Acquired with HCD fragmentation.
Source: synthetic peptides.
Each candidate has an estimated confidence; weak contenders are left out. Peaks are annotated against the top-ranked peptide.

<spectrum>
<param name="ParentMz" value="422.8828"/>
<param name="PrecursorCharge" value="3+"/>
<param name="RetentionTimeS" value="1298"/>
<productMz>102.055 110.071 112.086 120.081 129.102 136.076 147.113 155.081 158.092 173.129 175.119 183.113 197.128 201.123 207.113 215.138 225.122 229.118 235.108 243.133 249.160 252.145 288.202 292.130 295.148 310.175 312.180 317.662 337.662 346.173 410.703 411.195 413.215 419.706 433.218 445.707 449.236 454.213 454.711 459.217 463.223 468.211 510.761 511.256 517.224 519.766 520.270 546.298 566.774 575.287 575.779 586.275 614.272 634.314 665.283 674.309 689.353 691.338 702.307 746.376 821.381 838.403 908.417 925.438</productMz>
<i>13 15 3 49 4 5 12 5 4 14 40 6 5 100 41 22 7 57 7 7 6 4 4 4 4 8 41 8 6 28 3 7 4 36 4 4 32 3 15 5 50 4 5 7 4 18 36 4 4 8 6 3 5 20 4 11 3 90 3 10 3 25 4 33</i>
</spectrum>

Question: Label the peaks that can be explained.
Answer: {"175.119": "y(1) +R", "312.180": "y(2) +H", "449.236": "y(3) +H", "225.122": "y(3)^2", "520.270": "y(4) +A", "634.314": "y(5) +N", "317.662": "y(5)^2", "691.338": "y(6) +G", "346.173": "y(6)^2", "838.403": "y(7) +F", "419.706": "y(7)^2", "925.438": "y(8) +S", "463.223": "y(8)^2", "519.766": "y(9)^2 +L", "229.118": "b(2) +VE", "158.092": "y(1)-NH3", "295.148": "y(2)-NH3", "674.309": "y(6)-NH3", "337.662": "y(6)-NH3^2", "821.381": "y(7)-NH3", "411.195": "y(7)-NH3^2", "908.417": "y(8)-NH3", "454.213": "y(8)-H2O^2", "454.711": "y(8)-NH3^2", "510.761": "y(9)-H2O^2", "511.256": "y(9)-NH3^2", "201.123": "a(2)", "207.113": "int. SF-CO", "215.138": "int. EL-CO", "235.108": "int. SF", "243.133": "int. EL", "292.130": "int. SFG", "102.055": "Imm-E", "110.071": "Imm-H", "112.086": "Imm-R-NH3", "120.081": "Imm-F"}

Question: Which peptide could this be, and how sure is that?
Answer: VELSFGNAHHR
ID confidence: almost certain, 99%
Close rivals: n/a